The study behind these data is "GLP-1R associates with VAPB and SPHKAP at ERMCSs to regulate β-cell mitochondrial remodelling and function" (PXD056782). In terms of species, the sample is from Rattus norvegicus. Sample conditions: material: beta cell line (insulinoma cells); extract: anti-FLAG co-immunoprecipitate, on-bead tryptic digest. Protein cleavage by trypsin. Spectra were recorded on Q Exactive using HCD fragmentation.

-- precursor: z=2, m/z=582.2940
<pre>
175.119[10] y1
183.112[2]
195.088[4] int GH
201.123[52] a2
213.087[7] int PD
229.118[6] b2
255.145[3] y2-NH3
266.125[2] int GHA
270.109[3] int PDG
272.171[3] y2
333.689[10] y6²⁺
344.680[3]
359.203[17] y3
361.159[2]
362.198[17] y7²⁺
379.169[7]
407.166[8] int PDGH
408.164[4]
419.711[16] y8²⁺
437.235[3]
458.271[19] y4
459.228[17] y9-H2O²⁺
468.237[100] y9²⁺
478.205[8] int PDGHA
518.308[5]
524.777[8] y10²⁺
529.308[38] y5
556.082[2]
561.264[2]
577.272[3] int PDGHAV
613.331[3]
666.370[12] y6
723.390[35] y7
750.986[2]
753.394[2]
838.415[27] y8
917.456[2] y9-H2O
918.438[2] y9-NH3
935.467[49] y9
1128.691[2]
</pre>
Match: DLPDGHAVSPR, very high, 99%
PTMs: none
Elemental formula: C49H78N16O17
Error: +0.3 ppm
Share of listed intensity explained: 93%
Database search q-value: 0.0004
Neutral mass: 1162.573 Da
Order not fixed by the main ion series: none